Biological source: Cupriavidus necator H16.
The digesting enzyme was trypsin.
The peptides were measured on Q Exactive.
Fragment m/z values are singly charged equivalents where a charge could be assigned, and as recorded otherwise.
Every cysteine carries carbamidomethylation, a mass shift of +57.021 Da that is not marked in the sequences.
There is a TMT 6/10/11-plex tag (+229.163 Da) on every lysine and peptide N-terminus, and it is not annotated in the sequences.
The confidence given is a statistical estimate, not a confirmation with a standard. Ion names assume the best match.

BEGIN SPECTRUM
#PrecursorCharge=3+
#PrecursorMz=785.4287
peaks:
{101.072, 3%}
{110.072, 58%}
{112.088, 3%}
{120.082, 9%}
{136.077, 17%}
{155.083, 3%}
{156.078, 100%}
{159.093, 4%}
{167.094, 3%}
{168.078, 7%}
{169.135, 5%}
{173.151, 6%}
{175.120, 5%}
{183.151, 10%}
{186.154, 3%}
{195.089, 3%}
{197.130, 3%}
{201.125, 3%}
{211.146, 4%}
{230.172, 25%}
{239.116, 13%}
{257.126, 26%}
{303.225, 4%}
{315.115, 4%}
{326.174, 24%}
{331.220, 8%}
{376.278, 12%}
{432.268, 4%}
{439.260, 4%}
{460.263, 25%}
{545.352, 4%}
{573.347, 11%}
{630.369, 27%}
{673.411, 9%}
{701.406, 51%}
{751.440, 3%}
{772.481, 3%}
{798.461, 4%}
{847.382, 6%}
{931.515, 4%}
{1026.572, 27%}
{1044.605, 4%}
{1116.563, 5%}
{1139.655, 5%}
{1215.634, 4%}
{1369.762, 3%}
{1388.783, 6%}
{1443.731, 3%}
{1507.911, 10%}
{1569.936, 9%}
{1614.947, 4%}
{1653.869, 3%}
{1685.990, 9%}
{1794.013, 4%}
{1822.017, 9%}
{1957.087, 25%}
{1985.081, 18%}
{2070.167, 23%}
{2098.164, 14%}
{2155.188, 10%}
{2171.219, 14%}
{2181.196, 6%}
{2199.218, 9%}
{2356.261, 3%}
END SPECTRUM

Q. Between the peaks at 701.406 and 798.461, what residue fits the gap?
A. The spacing of 97.055 matches proline (P), whose residue mass is 97.053.

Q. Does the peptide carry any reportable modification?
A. No, there is none to report.

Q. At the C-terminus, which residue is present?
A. That is histidine (H).

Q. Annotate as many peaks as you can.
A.
110.072	immonium H
112.088	immonium R-NH3
136.077	immonium Y
155.083	int PG
156.078	y1
183.151	int PI-CO
211.146	int PI
230.172	cleaved tag
239.116	y2-H2O
257.126	y2
303.225	a1
315.115	int PGC
326.174	int PID
331.220	b1
432.268	a2
439.260	int PIDI
460.263	b2
545.352	a3
573.347	b3
630.369	b4
673.411	a5
701.406	b5
798.461	b6
847.382	y7
1026.572	b8
1116.563	y9
1139.655	b9
1215.634	y10
1507.911	b12
1653.869	y14
1794.013	a15
1822.017	b15
1957.087	a16
1985.081	b16
2070.167	a17
2098.164	b17
2171.219	a18
2181.196	b18-H2O
2199.218	b18

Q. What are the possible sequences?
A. TEIGAPIDIVLRPGCYLTH
Conf.: 99%

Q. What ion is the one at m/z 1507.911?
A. m/z 1507.911 corresponds to b12, i.e. the first 12 residues (TEIGAPIDIVLR), charge 1+.

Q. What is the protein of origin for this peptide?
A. Amino acid aldolase or racemase (H16_B1211, Q0K1X3), residues 263 to 281.

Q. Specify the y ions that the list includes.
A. y1, y2, y7, y9, y10 and y14.

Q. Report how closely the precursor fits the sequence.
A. The calculated m/z is 785.4295, so the error is -1.0 ppm.